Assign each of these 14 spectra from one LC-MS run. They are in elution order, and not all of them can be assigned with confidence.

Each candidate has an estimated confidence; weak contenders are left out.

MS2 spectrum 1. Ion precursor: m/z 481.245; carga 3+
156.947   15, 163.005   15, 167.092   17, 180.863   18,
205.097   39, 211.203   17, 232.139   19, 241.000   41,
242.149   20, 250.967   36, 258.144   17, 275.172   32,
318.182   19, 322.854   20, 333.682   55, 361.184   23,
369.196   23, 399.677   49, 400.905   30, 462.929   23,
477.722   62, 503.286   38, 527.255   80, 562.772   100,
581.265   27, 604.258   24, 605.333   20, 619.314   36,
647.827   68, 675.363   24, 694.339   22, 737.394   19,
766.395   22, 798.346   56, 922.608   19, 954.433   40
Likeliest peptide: FGLAVGVH[+57.0215]NEEGR (0.70)
Labelled peaks: y2 +GR at 232.139 | y3 +E at 361.184 | y5 +NE at 604.258 | y6 +H[+57.0215] at 798.346 | y6++ at 399.677 | y8 +GV at 954.433 | y8++ at 477.722 | y9++ +V at 527.255 | y10++ +A at 562.772 | y11++ +L at 619.314 | y12++ +G at 647.827 | b2 +FG at 205.097 | b3 +L at 318.182 | int. GLA at 242.149

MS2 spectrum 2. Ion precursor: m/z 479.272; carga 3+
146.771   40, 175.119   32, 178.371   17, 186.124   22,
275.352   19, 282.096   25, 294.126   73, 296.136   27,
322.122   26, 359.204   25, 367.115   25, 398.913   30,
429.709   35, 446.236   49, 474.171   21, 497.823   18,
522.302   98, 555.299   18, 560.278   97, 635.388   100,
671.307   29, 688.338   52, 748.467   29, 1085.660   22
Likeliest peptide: H[+57.0215]TIILLQNSPSR (0.50); [+57.0215]-HTIILLQNSPSR (0.25)
The doubt is over which residue is modified.
Labelled peaks for the first candidate: y1 +R at 175.119 | y3 +PS at 359.204 | y4 +S at 446.236 | y5 +N at 560.278 | y6 +Q at 688.338 | b2 +H[+57.0215]T at 296.136 | b4 +II at 522.302 | b5 +L at 635.388 | b6 +L at 748.467 | y6-NH3 at 671.307

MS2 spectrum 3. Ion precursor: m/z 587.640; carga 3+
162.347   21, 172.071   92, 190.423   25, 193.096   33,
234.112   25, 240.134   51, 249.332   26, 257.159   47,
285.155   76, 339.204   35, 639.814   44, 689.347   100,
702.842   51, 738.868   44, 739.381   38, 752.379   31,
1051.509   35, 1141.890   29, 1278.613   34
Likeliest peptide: GNLVVGGITYRPYHSQ (0.90)
Labelled peaks: y2 +SQ at 234.112 | y8 at 1051.509 | y11 +GGI at 1278.613 | y11++ at 639.814 | y12++ +V at 689.347 | b2 +GN at 172.071 | b3 +L at 285.155 | a3 at 257.159

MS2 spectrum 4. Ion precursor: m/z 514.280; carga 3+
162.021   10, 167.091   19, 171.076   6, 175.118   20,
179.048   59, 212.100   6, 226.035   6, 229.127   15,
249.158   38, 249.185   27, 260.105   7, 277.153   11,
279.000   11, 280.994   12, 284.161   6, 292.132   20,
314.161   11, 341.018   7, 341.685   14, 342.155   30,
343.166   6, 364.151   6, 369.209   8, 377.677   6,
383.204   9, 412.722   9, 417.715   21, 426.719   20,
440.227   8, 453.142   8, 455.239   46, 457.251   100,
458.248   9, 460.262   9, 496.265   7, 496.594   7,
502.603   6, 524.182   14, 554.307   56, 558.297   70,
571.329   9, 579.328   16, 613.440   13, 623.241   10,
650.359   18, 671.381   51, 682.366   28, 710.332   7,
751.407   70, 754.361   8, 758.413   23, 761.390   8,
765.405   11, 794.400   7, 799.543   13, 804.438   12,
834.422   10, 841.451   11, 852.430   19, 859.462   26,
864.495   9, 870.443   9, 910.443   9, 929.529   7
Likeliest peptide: H[+57.0215]FIVQTSLTPNAR (0.50); [+57.0215]-HFIVQTSLTPNAR (0.20)
The doubt is over which residue is modified.
Labelled peaks for the first candidate: y1 +R at 175.118 | y4 +PNA at 457.251 | y4++ at 229.127 | y5 +T at 558.297 | y6 +L at 671.381 | y7 +S at 758.413 | y8 +T at 859.462 | b2 +H[+57.0215]F at 342.155 | b3 +I at 455.239 | b4 +V at 554.307 | b5 +Q at 682.366 | b5++ at 341.685 | b7 +TS at 870.443 | y4-NH3 at 440.227 | y8-H2O at 841.451 | b6-H2O at 765.405 | b6-H2O++ at 383.204 | b7-H2O at 852.430 | b7-H2O++ at 426.719 | a1 at 167.091 | a2 at 314.161

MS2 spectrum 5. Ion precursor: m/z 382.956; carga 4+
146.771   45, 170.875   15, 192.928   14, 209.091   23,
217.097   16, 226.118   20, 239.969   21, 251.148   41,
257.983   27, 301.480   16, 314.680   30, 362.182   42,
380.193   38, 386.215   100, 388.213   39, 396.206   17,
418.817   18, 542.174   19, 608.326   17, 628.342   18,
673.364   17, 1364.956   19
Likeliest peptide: HLELNFFNKPNR (0.90)
Labelled peaks: y3 +PNR at 386.215 | y5 +NK at 628.342 | y5++ at 314.680 | y6++ +F at 388.213 | b2 +HL at 251.148 | b3 +E at 380.193 | b3-H2O at 362.182

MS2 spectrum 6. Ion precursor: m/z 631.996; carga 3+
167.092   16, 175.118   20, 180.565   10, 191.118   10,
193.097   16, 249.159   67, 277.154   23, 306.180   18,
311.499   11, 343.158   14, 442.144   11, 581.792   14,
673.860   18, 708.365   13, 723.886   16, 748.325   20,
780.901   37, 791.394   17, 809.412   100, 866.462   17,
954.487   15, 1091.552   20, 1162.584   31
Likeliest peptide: YLGDVAIAHATGAVWH[+57.0215]R (0.35)
Labelled peaks: y1 +R at 175.118 | y8 at 954.487 | y9 +H at 1091.552 | y10 +A at 1162.584 | y10++ at 581.792 | y12++ +AI at 673.860 | y14++ +DV at 780.901 | y15++ +G at 809.412 | b2 +YL at 277.154 | y5-NH3 at 708.365 | a2 at 249.159 | a3 at 306.180 | int. GDVA at 343.158

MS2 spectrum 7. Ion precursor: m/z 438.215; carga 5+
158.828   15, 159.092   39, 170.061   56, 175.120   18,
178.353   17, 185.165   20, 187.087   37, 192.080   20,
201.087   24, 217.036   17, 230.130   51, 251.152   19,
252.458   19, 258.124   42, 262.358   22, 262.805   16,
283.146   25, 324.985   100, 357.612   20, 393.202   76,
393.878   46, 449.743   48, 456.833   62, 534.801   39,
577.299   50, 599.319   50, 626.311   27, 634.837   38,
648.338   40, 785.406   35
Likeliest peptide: AWQDTGM[+15.9949]LAEAVLHAHAHGR (0.90)
Labelled peaks: y1 +R at 175.120 | y5 at 577.299 | y6 +A at 648.338 | y7++ +H at 393.202 | y8++ +L at 449.743 | y10++ +AV at 534.801 | y11++ +E at 599.319 | y12++ +A at 634.837 | b2 +AW at 258.124 | a2 at 230.130 | int. AE at 201.087 | int. LH at 251.152 | imm(W) at 159.092

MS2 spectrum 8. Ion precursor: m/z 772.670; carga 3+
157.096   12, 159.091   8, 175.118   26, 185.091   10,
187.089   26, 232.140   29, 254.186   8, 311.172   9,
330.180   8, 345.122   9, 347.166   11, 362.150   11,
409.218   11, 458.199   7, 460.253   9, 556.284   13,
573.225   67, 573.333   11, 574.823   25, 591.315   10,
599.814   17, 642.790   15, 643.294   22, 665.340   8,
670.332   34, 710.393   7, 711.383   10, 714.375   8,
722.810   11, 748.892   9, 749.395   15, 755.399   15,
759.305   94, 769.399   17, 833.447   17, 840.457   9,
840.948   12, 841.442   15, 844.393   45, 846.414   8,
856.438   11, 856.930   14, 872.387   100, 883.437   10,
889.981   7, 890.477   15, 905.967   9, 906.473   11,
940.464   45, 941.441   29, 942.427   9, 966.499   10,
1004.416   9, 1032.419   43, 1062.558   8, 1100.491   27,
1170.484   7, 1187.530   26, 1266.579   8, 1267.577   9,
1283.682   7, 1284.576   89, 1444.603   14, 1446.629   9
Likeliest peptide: [+57.0215]-REDDWIC[+57.0215]PSC[+57.0215]GNVNFSFR (0.65); RE[+57.0215]DDWIC[+57.0215]PSC[+57.0215]GNVNFSFR (0.05)
The doubt is over which residue is modified.
Labelled peaks for the first candidate: y1 +R at 175.118 | y3 +SF at 409.218 | y4 +F at 556.284 | y5 +N at 670.332 | y6 +V at 769.399 | y7 +N at 883.437 | y8 +G at 940.464 | y9 +C[+57.0215] at 1100.491 | y10 +S at 1187.530 | y11 +P at 1284.576 | y11++ at 642.790 | y12 +C[+57.0215] at 1444.603 | y12++ at 722.810 | b3 +[+57.0215]-RED at 458.199 | b4 +D at 573.225 | b5 +W at 759.305 | b6 +I at 872.387 | b7 +C[+57.0215] at 1032.419 | y10-NH3 at 1170.484 | y11-H2O at 1266.579 | a6 at 844.393 | a7 at 1004.416 | int. PS-CO at 157.096 | int. PS at 185.091 | int. C[+57.0215]PS at 345.122 | imm(W) at 159.091 | y11++ 13C at 643.294 | y11-H2O 13C at 1267.577

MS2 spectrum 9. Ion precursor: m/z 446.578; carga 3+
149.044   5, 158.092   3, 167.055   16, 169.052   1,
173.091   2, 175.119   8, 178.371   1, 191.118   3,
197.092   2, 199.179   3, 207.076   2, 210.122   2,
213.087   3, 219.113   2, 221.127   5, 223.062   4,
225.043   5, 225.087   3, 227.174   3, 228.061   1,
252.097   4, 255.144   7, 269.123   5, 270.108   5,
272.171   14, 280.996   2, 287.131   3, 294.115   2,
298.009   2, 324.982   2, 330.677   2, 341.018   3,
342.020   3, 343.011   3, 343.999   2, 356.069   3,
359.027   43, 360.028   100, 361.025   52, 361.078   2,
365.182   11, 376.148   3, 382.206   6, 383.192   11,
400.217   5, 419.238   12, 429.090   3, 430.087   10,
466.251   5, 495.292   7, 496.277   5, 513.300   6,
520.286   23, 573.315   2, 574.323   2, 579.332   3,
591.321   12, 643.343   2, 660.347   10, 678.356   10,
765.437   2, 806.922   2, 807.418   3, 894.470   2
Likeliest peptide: [+57.0215]-QTLLFSATFPR (0.60)
Labelled peaks: y1 +R at 175.119 | y2 +P at 272.171 | y3 +F at 419.238 | y3++ at 210.122 | y4 +T at 520.286 | y5 +A at 591.321 | y6 +S at 678.356 | b2 +[+57.0215]-QT at 287.131 | b3 +L at 400.217 | b4 +L at 513.300 | y2-NH3 at 255.144 | y5-H2O at 573.315 | y6-H2O at 660.347 | y6-H2O++ at 330.677 | y7-H2O at 807.418 | b2-H2O at 269.123 | b2-NH3 at 270.108 | b3-H2O at 382.206 | b3-NH3 at 383.192 | b4-H2O at 495.292 | b4-NH3 at 496.277 | b5-NH3 at 643.343 | a1 at 158.092

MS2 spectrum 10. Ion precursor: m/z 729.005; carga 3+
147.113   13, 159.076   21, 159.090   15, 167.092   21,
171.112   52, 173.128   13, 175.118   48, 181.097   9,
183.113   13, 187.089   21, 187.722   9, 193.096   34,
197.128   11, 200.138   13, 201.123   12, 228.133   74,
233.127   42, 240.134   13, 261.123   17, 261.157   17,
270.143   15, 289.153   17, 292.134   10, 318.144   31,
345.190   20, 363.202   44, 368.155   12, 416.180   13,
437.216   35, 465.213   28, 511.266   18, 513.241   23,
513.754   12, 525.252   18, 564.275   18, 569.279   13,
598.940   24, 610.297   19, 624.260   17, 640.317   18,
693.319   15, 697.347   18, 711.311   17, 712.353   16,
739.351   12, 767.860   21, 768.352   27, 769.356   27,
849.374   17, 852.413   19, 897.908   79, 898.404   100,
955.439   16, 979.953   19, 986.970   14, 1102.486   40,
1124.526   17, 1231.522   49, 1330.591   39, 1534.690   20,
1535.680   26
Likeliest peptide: GLGYPYGFVEFE[+57.0215]EADAAHR (0.40); GLGYPYGFVE[+57.0215]FEEADAAHR (0.10)
The doubt is over which residue is modified.
Labelled peaks for the first candidate: y1 +R at 175.118 | y5 at 569.279 | y6 +A at 640.317 | y7 +E at 769.356 | y8 +E[+57.0215] at 955.439 | y9 +F at 1102.486 | y10 +E at 1231.522 | y11 +V at 1330.591 | y12++ +F at 739.351 | y13 +G at 1534.690 | y13++ at 767.860 | y14++ +Y at 849.374 | y15++ +P at 897.908 | b2 +GL at 171.112 | b3 +G at 228.133 | a3 at 200.138 | int. GYP at 318.144 | int. PYGF at 465.213 | int. PYGFV at 564.275 | int. PYGFVE at 693.319 | y15++ 13C at 898.404

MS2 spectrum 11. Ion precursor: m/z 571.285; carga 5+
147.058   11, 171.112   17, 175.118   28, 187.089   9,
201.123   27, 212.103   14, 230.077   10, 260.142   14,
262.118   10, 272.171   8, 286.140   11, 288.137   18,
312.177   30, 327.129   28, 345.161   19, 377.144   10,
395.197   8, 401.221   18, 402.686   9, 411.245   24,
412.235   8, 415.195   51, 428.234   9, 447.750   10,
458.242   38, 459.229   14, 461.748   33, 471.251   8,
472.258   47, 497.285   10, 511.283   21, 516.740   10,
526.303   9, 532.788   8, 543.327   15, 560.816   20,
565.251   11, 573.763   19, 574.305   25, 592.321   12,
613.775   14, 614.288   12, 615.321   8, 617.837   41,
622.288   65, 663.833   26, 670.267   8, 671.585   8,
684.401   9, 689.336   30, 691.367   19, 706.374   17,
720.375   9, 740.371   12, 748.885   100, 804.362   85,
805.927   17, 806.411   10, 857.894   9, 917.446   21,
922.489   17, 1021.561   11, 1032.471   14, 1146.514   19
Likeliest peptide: GLD[-18.0106]IPHVAHVVNFDLPNDIDDYVHR (0.40)
Labelled peaks: y1 +R at 175.118 | y2 +H at 312.177 | y3 +V at 411.245 | y4 +Y at 574.305 | y5 +D at 689.336 | y6 +D at 804.362 | y6++ at 402.686 | y7 +I at 917.446 | y7++ at 459.229 | y8 +D at 1032.471 | y8++ at 516.740 | y9 +N at 1146.514 | y9++ at 573.763 | y10++ +P at 622.288 | y10+++ at 415.195 | b2 +GL at 171.112 | b6 at 615.321 | b9 +VAH at 922.489 | b9++ at 461.748 | b10 +V at 1021.561 | b10++ at 511.283 | b11++ +V at 560.816 | b12++ +N at 617.837 | b13++ +F at 691.367 | b14++ +D at 748.885 | y9-NH3++ at 565.251 | y10-NH3++ at 613.775 | y14-H2O++ at 857.894 | b14-NH3++ at 740.371 | int. PN at 212.103 | int. ND at 230.077 | int. NF at 262.118 | int. PND at 327.129 | int. NFD at 377.144 | int. PNDIDD at 670.267

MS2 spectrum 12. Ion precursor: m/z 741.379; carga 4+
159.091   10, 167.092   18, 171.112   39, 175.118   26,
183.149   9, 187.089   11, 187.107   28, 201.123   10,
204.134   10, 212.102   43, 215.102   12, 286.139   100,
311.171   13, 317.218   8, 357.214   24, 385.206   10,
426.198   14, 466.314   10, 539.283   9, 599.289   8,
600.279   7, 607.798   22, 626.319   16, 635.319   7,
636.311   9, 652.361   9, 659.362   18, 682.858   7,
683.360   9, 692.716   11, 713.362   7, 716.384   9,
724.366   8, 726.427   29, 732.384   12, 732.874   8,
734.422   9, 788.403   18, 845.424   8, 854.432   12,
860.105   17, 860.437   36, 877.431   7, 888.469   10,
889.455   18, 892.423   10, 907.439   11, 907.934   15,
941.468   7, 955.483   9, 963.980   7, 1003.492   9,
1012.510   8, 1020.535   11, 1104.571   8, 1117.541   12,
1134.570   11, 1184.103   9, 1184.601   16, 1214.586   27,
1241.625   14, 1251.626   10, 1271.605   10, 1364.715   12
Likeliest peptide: GLDVPNVDLIIH[+57.0215]YELPNNTETFVHR (0.60); GLDVPNVDLIIHYE[+57.0215]LPNNTETFVHR (0.15)
The doubt is over which residue is modified.
Labelled peaks for the first candidate: y1 +R at 175.118 | y5 at 659.362 | y6 +E at 788.403 | y7 +T at 889.455 | y8 +N at 1003.492 | y9 +N at 1117.541 | y10 +P at 1214.586 | y10++ at 607.798 | y14++ at 907.439 | y15++ +I at 963.980 | y18++ +DLI at 1134.570 | y19++ +V at 1184.103 | y21+++ +PN at 860.105 | b2 +GL at 171.112 | b3 +D at 286.139 | b4 +V at 385.206 | y10-NH3++ at 599.289 | a4 at 357.214 | int. VPN at 311.171 | int. DVPN at 426.198 | int. PNVDL at 539.283 | int. IH[+57.0215]YE at 600.279 | int. PNVDLI at 652.361 | y21+++ 13C at 860.437 | y14++ 13C at 907.934 | y19++ 13C at 1184.601

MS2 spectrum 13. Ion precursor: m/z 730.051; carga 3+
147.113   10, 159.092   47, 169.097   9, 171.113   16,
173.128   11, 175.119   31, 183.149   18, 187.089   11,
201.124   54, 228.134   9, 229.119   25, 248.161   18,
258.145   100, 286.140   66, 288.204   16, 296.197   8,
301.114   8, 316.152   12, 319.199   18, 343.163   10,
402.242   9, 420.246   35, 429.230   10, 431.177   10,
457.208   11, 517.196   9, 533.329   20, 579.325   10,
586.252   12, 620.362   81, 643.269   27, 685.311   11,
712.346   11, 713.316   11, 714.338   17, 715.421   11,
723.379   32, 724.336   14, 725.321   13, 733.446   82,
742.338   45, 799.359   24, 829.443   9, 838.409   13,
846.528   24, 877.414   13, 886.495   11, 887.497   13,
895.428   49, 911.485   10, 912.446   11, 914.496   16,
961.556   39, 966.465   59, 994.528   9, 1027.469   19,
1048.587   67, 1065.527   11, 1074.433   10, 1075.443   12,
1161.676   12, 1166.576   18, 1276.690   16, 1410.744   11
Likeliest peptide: DIGQD[+57.0215]GVGLDLSDILSLTATK (0.30); [+57.0215]-DIGQDGVGLDLSDILSLTATK (0.20); D[+57.0215]IGQDGVGLDLSDILSLTATK (0.15)
The doubt is over which residue is modified.
Labelled peaks for the first candidate: y1 +K at 147.113 | y2 +T at 248.161 | y3 +A at 319.199 | y4 +T at 420.246 | y5 +L at 533.329 | y6 +S at 620.362 | y7 +L at 733.446 | y8 +I at 846.528 | y9 +D at 961.556 | y10 +S at 1048.587 | y11 +L at 1161.676 | y12 +D at 1276.690 | b2 +DI at 229.119 | b3 +G at 286.140 | b5 +QD[+57.0215] at 586.252 | b6 +G at 643.269 | b7 +V at 742.338 | b8 +G at 799.359 | b9 +L at 912.446 | b10 +D at 1027.469 | a2 at 201.124 | a3 at 258.145 | a7 at 714.338 | int. IG at 171.113 | int. QD[+57.0215] at 301.114 | int. DLS at 316.152 | int. DLSD at 431.177 | int. QD[+57.0215]GV at 457.208

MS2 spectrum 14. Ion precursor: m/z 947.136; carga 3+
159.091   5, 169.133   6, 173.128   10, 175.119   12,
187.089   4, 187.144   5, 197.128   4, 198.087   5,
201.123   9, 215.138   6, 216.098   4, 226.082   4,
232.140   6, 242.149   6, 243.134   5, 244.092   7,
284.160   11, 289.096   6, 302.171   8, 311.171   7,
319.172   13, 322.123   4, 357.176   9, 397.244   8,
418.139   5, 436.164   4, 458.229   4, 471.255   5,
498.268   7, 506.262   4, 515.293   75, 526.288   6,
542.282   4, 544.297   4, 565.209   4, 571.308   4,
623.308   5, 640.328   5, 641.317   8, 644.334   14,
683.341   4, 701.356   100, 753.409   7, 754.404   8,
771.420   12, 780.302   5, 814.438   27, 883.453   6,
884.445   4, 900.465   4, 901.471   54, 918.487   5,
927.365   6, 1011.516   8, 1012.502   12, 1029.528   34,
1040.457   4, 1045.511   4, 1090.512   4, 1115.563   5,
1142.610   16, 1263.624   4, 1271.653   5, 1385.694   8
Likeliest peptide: no confident match

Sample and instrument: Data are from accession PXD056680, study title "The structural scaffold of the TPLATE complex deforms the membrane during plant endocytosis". In terms of species, the sample is from Arabidopsis thaliana. The study determines the structure and flexibility of the plant TPLATE endocytic complex by integrative structural approaches including crosslinking mass spectrometry. Proteins were cut into peptides with trypsin.